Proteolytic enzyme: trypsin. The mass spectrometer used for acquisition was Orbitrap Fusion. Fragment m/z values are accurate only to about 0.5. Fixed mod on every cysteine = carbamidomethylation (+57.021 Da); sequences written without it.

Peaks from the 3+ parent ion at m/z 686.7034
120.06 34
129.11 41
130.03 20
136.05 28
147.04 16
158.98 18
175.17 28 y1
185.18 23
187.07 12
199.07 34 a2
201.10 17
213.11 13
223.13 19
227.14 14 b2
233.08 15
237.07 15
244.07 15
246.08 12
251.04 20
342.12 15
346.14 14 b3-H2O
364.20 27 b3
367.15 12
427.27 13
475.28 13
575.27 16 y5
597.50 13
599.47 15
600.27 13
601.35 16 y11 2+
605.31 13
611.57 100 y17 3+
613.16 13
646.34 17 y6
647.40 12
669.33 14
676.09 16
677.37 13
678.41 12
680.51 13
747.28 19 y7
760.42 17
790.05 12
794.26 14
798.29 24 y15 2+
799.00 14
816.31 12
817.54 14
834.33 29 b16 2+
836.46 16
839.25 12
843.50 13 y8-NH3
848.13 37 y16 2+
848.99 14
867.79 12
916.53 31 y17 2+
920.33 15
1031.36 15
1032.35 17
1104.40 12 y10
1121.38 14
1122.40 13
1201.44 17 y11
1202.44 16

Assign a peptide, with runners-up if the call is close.
LLHVSGLHPDEITALATDR
Confidence: 0.99